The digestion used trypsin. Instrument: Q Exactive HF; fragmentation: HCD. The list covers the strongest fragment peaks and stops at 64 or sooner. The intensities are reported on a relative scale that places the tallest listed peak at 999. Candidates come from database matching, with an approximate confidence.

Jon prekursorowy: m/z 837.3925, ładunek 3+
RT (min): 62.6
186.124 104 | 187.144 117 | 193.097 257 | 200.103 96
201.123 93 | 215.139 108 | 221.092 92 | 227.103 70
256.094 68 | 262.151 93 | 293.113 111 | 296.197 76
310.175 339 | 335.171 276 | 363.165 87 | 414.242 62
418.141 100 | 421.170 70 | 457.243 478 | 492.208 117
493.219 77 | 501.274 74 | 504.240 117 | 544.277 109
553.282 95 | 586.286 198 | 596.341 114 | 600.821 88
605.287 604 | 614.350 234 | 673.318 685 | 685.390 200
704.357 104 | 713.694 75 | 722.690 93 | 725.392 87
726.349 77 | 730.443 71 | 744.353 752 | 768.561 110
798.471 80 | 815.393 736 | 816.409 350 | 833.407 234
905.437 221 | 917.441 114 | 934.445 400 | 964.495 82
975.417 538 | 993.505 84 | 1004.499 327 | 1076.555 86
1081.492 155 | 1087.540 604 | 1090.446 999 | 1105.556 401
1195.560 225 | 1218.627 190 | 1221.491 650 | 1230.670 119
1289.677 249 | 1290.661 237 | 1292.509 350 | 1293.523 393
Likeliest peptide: AAGYELGKDVTLAMDC(+57.02)AASEFYK
Posterior probability: 99%
Modified residues: carbamidomethylation on C16
Elemental formula: C110H168N26O37S2
Monoisotopic mass: 2509.1505 Da
Explained intensity: 73%
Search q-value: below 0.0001
Observed mass: 2509.156 Da
Order not shown by the fragments: A1-G3, G7-D9, Y22-K23
Labelled peaks: 310.175 = y2 | 457.243 = y3 | 586.286 = y4 | 673.318 = y5 | 744.353 = y6 | 815.393 = y7 | 975.417 = y8 | 1090.446 = y9 | 1221.491 = y10 | 1292.509 = y11 | 200.103 = b3 | 363.165 = b4 | 492.208 = b5 | 605.287 = b6 | 905.437 = b9 | 1004.499 = b10 | 1105.556 = b11 | 553.282 = b11++ | 1218.627 = b12 | 1289.677 = b13 | 726.349 = y6-H2O | 1087.540 = b11-H2O | 544.277 = b11-H2O++ | 600.821 = b12-H2O++ | 335.171 = a4 | 186.124 = internal-GK | 187.144 = internal-TL-CO | 193.097 = internal-GY-CO | 201.123 = internal-VT | 215.139 = internal-TL | 221.092 = internal-GY | 293.113 = internal-YE | 418.141 = internal-DC(+57.02)AA | 421.170 = internal-AGYE | 1293.523 = y11 M+1